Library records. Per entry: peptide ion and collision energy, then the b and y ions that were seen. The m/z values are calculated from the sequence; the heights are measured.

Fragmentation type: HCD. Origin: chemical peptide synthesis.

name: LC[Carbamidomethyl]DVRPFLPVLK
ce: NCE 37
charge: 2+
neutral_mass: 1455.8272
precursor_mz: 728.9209
msms:
  - [147.113, 72, "y1"]
  - [260.197, 60, "y2"]
  - [274.122, 11, "b2"]
  - [371.189, 9, "b6(2+)"]
  - [389.149, 10, "b3"]
  - [444.723, 12, "b7(2+)"]
  - [456.318, 18, "y4"]
  - [501.266, 22, "b8(2+)"]
  - [534.850, 14, "y9(2+)"]
  - [549.792, 13, "b9(2+)"]
  - [599.326, 8, "b10(2+)"]
  - [644.318, 20, "b5"]
  - [888.440, 42, "b7"]
  - [1001.524, 100, "b8"]
  - [1197.645, 34, "b10"]

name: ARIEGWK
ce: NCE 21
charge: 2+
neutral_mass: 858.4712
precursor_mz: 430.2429
msms:
  - [147.113, 52, "y1"]
  - [228.146, 5, "b2"]
  - [333.192, 4, "y2"]
  - [341.230, 2, "b3"]
  - [357.190, 6, "b6(2+)"]
  - [390.214, 27, "y3"]
  - [394.724, 2, "y6(2+)"]
  - [470.272, 32, "b4"]
  - [519.256, 3, "y4"]
  - [527.294, 17, "b5"]
  - [632.340, 9, "y5"]
  - [713.373, 100, "b6"]

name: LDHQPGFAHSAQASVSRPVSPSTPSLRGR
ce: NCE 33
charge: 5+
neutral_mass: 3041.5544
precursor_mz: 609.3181
msms:
  - [130.085, 22, "y3(3+)"]
  - [175.119, 42, "y1"]
  - [229.118, 4, "b2"]
  - [232.140, 10, "y2"]
  - [343.209, 24, "y6(2+)"]
  - [366.177, 52, "b3"]
  - [437.249, 5, "y8(2+)"]
  - [485.775, 16, "y9(2+)"]
  - [494.236, 47, "b4"]
  - [499.615, 6, "y14(3+)"]
  - [502.241, 10, "b9(2+)"]
  - [529.291, 21, "y10(2+)"]
  - [561.648, 18, "y16(3+)"]
  - [581.275, 14, "b11(2+)"]
  - [585.327, 26, "y17(3+)"]
  - [591.289, 13, "b5"]
  - [627.352, 49, "y12(2+)"]
  - [628.013, 33, "y18(3+)"]
  - [645.305, 7, "b12(2+)"]
  - [648.310, 6, "b6"]
  - [651.692, 54, "y19(3+)"]
  - [680.703, 100, "y20(3+)"]
  - [685.410, 13, "y6"]
  - [726.389, 27, "y21(3+)"]
  - [795.378, 8, "b7"]
  - [866.416, 17, "b8"]
  - [877.487, 23, "y17(2+)"]
  - [895.440, 9, "b17(2+)"]
  - [941.516, 9, "y18(2+)"]

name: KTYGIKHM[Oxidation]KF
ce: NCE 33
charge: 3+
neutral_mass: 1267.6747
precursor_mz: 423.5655
msms:
  - [166.086, 100, "y1"]
  - [230.150, 22, "b2"]
  - [289.641, 21, "y4(2+)"]
  - [294.181, 55, "y2"]
  - [353.689, 10, "y5(2+)"]
  - [438.742, 46, "y7(2+)"]
  - [441.217, 38, "y3"]
  - [450.235, 17, "b4"]
  - [520.273, 49, "y8(2+)"]
  - [552.305, 19, "b9(2+)"]
  - [563.319, 12, "b5"]
  - [570.797, 55, "y9(2+)"]
  - [578.276, 60, "y4"]
  - [706.370, 38, "y5"]
  - [819.455, 12, "y6"]
  - [828.473, 11, "b7"]
  - [876.476, 61, "y7"]

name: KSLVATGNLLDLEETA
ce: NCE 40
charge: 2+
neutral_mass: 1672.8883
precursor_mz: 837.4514
msms:
  - [191.103, 100, "y2"]
  - [216.134, 11, "b2"]
  - [320.145, 4, "y3"]
  - [329.218, 17, "b3"]
  - [428.287, 42, "b4"]
  - [442.764, 11, "b9(2+)"]
  - [499.324, 35, "b5"]
  - [556.819, 3, "b11(2+)"]
  - [600.372, 22, "b6"]
  - [613.361, 2, "b12(2+)"]
  - [657.393, 11, "b7"]
  - [771.436, 67, "b8"]
  - [884.520, 58, "b9"]
  - [997.604, 13, "b10"]
  - [1112.631, 61, "b11"]
  - [1225.715, 4, "b12"]

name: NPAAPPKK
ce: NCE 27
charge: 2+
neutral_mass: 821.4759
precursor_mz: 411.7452
msms:
  - [147.113, 14, "y1"]
  - [212.103, 30, "b2"]
  - [235.160, 3, "y4(2+)"]
  - [275.208, 1, "y2"]
  - [283.140, 19, "b3"]
  - [306.197, 3, "y6(2+)"]
  - [338.692, 2, "b7(2+)"]
  - [354.177, 16, "b4"]
  - [354.724, 100, "y7(2+)"]
  - [372.261, 7, "y3"]
  - [451.230, 1, "b5"]
  - [469.313, 79, "y4"]
  - [540.350, 47, "y5"]
  - [611.388, 40, "y6"]
  - [676.378, 1, "b7"]
  - [708.440, 10, "y7"]

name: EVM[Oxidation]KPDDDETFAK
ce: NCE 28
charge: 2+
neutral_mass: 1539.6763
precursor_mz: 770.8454
msms:
  - [147.113, 8, "y1"]
  - [218.150, 12, "y2"]
  - [229.118, 6, "b2"]
  - [365.218, 7, "y3"]
  - [376.154, 10, "b3"]
  - [466.266, 7, "y4"]
  - [504.249, 2, "b4"]
  - [519.225, 3, "y9(2+)"]
  - [583.272, 8, "y10(2+)"]
  - [588.740, 2, "b10(2+)"]
  - [595.309, 6, "y5"]
  - [656.790, 19, "y11(2+)"]
  - [706.324, 5, "y12(2+)"]
  - [710.336, 7, "y6"]
  - [716.328, 1, "b6"]
  - [825.362, 7, "y7"]
  - [831.355, 2, "b7"]
  - [940.389, 4, "y8"]
  - [946.382, 2, "b8"]
  - [1037.442, 100, "y9"]
  - [1075.425, 2, "b9"]
  - [1165.537, 15, "y10"]
  - [1176.473, 2, "b10"]
  - [1312.573, 4, "y11"]
  - [1323.541, 1, "b11"]
  - [1394.578, 2, "b12"]

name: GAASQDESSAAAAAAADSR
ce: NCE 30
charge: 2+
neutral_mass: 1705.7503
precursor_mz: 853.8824
msms:
  - [129.066, 4, "b2"]
  - [175.119, 10, "y1"]
  - [200.103, 7, "b3"]
  - [262.151, 82, "y2"]
  - [377.178, 20, "y3"]
  - [415.194, 12, "b5"]
  - [448.215, 29, "y4"]
  - [519.252, 44, "y5"]
  - [530.221, 12, "b6"]
  - [590.289, 59, "y6"]
  - [659.263, 13, "b7"]
  - [661.326, 75, "y7"]
  - [732.363, 86, "y8"]
  - [746.295, 9, "b8"]
  - [803.401, 86, "y9"]
  - [874.438, 53, "y10"]
  - [961.470, 65, "y11"]
  - [975.401, 8, "b11"]
  - [1048.502, 100, "y12"]
  - [1177.544, 57, "y13"]
  - [1292.571, 51, "y14"]

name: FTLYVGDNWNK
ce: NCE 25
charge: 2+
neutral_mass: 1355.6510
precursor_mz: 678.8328
msms:
  - [147.113, 4, "y1"]
  - [249.123, 33, "b2"]
  - [261.156, 7, "y2"]
  - [362.207, 16, "b3"]
  - [367.167, 1, "y6(2+)"]
  - [416.701, 2, "y7(2+)"]
  - [447.235, 4, "y3"]
  - [498.233, 3, "y8(2+)"]
  - [525.271, 17, "b4"]
  - [554.775, 11, "y9(2+)"]
  - [561.278, 10, "y4"]
  - [605.299, 3, "y10(2+)"]
  - [624.339, 7, "b5"]
  - [676.305, 8, "y5"]
  - [681.361, 1, "b6"]
  - [733.326, 100, "y6"]
  - [796.388, 1, "b7"]
  - [832.395, 82, "y7"]
  - [910.430, 1, "b8"]
  - [995.458, 77, "y8"]
  - [1096.510, 1, "b9"]
  - [1108.542, 50, "y9"]
  - [1209.590, 7, "y10"]

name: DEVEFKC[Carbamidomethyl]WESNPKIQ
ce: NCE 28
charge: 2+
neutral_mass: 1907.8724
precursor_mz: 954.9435
msms:
  - [147.076, 26, "y1"]
  - [245.077, 69, "b2"]
  - [260.160, 35, "y2"]
  - [344.145, 47, "b3"]
  - [388.255, 13, "y3"]
  - [473.188, 47, "b4"]
  - [485.308, 99, "y4"]
  - [599.351, 13, "y5"]
  - [612.255, 4, "b9(2+)"]
  - [620.256, 15, "b5"]
  - [645.319, 10, "y10(2+)"]
  - [686.383, 21, "y6"]
  - [712.793, 5, "b11(2+)"]
  - [718.853, 24, "y11(2+)"]
  - [748.351, 6, "b6"]
  - [761.319, 3, "b12(2+)"]
  - [783.375, 20, "y12(2+)"]
  - [815.426, 14, "y7"]
  - [825.367, 8, "b13(2+)"]
  - [832.909, 19, "y13(2+)"]
  - [881.909, 100, "b14(2+)"]
  - [897.430, 12, "y14(2+)"]
  - [908.382, 24, "b7"]
  - [1001.505, 20, "y8"]
  - [1094.461, 11, "b8"]
  - [1161.536, 36, "y9"]
  - [1223.504, 13, "b9"]
  - [1289.631, 14, "y10"]
  - [1310.536, 5, "b10"]
  - [1424.579, 19, "b11"]
  - [1436.699, 7, "y11"]